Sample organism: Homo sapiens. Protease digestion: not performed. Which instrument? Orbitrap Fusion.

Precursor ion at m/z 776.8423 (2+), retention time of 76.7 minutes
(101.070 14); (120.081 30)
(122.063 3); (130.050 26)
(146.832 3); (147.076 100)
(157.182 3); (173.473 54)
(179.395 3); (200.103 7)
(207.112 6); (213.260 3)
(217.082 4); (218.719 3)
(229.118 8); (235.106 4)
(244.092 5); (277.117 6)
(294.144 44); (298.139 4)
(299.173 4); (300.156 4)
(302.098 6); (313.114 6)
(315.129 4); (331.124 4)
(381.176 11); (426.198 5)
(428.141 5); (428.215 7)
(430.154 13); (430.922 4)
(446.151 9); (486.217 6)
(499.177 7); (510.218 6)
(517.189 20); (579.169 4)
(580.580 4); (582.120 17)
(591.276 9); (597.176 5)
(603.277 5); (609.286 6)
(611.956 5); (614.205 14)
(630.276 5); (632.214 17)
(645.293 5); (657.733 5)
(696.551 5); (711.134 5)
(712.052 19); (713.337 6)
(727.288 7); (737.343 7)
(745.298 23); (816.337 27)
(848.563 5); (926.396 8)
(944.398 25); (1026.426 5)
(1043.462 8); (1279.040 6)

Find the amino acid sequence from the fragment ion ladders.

With a charge of 2+, the precursor at m/z 776.8423 amounts to 1551.670 Da as a neutral molecule.

Stepping through the y ions from the C-terminus, beginning from water plus a proton (19.018):
y1 147.076: +128.058 = Q
y2 294.144: +147.068 = F
y3 381.176: +87.032 = S
y4 510.218: +129.042 = E
y5 609.286: +99.068 = V
y6 737.343: +128.057 = Q
Last y ion to whole peptide (MH+): 815.33 = a gap, not read here

Series: b; read from: N-terminus; start: a proton (1.007):
b ion 331.124: +330.117 = a gap, not read here
b ion 446.151: +115.027 = D
b ion 517.189: +71.038 = A
b ion 632.214: +115.025 = D
b ion 745.298: +113.084 = L/I
b ion 816.337: +71.039 = A
b ion 944.398: +128.061 = Q
b ion 1043.462: +99.064 = V

That gives <330.117>DADLAQVESFQ; these steps do not settle the rest. Any L could be I.

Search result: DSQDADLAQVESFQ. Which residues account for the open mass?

The gap of 330.117 is DSQ, calculated 330.118.
Peptide mass: 1551.669 Da (calculated).

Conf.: 99%
Peak identities: 147.076 = y1 | 294.144 = y2 | 120.081 = imm(F) | 816.337 = b8 | 130.050 = y1-NH3 | 944.398 = b9 | 745.298 = b7 | 517.189 = b5 | 632.214 = b6 | 101.070 = imm(Q) | 614.205 = b6-H2O | 430.154 = internal-QDAD | 381.176 = y3 | 446.151 = b4 | 591.276 = y5-H2O | 229.118 = internal-DL | 1043.462 = b10 | 737.343 = y6 | 499.177 = b5-H2O | 727.288 = b7-H2O | 428.215 = internal-DLAQ | 200.103 = internal-AQ | 510.218 = y4 | 277.117 = y2-NH3 | 302.098 = internal-DAD | 609.286 = y5 | 313.114 = b3-H2O | 207.112 = internal-SF-CO | 1026.426 = b10-NH3 | 428.141 = b4-H2O | 244.092 = internal-QD | 331.124 = b3 | 300.156 = internal-ADL | 217.082 = internal-ES | 299.173 = internal-AQV | 315.129 = internal-QDA | 235.106 = internal-SF